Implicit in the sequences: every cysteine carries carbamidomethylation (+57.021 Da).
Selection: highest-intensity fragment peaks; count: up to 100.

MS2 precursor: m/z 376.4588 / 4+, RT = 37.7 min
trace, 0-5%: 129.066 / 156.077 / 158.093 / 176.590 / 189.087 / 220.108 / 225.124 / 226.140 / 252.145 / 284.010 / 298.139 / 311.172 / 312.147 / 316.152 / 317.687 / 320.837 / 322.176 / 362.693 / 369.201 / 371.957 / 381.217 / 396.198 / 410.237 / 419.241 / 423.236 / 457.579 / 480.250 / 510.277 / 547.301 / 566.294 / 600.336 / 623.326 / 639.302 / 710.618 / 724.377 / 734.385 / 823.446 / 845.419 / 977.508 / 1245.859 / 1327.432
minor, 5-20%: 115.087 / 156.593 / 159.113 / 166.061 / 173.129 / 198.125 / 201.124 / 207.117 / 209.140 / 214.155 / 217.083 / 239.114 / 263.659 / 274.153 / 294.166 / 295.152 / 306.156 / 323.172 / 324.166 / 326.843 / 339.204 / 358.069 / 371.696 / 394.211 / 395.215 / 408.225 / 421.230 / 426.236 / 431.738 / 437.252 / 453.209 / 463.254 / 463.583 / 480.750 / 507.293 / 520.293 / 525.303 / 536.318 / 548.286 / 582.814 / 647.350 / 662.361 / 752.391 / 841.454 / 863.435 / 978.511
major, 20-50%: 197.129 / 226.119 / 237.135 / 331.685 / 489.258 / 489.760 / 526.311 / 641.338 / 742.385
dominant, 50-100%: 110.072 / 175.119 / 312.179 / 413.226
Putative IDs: {"PQLSVHVTDLTHR": "almost certain, 99%"}
Modified residues: none; Elemental formula: C65H107N21O20; Calculated mass: 1501.8001 Da; Share of listed intensity explained: 78%; Backbone bonds with an ion: 11 of 12; Protein: Myeloid cell surface antigen CD33 (CD33, P20138); Position in protein: 132-144; Organism: Homo sapiens; Precursor neutral mass: 1501.806 Da; Order not shown by the fragments: P1-Q2
Matched peaks: 110.072 [immonium H], 156.593 [y2++], 158.093 [y1-NH3], 173.129 [internal LS-CO], 175.119 [y1], 189.087 [internal TD-CO], 198.125 [a2], 201.124 [internal LS], 207.117 [y3++], 209.140 [internal VH-CO], 217.083 [internal TD], 226.119 [b2], 237.135 [internal VH], 239.114 [internal TH], 263.659 [y4++], 294.166 [y2-H2O], 295.152 [y2-NH3], 298.139 [internal VTD-H2O], 306.156 [internal SVH-H2O], 312.179 [y2], 316.152 [internal VTD], 322.176 [b3-NH3], 323.172 [b6-NH3++], 324.166 [internal SVH], 326.843 [y8+++], 331.685 [b6++], 339.204 [b3], 362.693 [y6-H2O++], 371.696 [y6++], 371.957 [precursor-H2O++++], 381.217 [b7++], 395.215 [y3-H2O], 396.198 [y3-NH3], 408.225 [b4-H2O], 413.226 [y3], 421.230 [y7++], 423.236 [internal SVHV], 426.236 [b4], 437.252 [internal LSVH], 453.209 [internal HVTD], 480.250 [b9-H2O++], 489.258 [b9++], 489.760 [y8++], 507.293 [b5-H2O], 525.303 [b5], 526.311 [y4], 582.814 [y10++], 623.326 [y5-H2O], 641.338 [y5], 662.361 [b6], 724.377 [y6-H2O], 742.385 [y6], 823.446 [y7-H2O], 841.454 [y7], 977.508 [b9], 978.511 [y8]

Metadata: The biological source of the sample is Homo sapiens. The technique used to fragment the peptides was HCD.